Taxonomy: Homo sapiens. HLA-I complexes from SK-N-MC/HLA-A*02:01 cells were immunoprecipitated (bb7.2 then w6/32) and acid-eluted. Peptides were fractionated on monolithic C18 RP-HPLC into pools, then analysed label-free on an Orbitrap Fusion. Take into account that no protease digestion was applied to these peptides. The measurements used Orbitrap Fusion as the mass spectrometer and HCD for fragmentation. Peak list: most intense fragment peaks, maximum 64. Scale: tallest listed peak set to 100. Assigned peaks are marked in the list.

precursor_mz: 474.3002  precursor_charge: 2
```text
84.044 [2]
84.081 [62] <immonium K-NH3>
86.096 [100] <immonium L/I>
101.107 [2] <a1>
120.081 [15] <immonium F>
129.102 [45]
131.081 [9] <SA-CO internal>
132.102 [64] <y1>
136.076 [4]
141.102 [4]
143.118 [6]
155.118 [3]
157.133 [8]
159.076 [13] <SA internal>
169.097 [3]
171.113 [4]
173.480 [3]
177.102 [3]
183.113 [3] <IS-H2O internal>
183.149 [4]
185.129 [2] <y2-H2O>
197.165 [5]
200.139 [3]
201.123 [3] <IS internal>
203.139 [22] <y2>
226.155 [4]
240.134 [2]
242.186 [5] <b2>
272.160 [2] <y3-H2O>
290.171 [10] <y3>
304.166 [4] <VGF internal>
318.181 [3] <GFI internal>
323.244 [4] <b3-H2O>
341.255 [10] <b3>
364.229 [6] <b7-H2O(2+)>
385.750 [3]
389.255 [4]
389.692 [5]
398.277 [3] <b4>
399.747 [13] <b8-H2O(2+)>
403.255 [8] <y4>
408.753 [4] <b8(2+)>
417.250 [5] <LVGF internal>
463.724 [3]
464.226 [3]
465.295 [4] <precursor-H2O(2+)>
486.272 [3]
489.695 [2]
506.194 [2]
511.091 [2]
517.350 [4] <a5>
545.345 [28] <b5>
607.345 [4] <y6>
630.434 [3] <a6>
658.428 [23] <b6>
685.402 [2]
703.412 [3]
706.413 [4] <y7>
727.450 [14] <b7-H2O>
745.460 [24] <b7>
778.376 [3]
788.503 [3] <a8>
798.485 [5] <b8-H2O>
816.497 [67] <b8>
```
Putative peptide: KLVGFISAI
Assignment confidence: 99%
Other candidates: none in contention
Mods: none
Theoretical neutral mass: 946.5852 Da
Explained intensity: 80%
Backbone bonds with an ion: 7 of 8
Measured neutral mass: 946.586 Da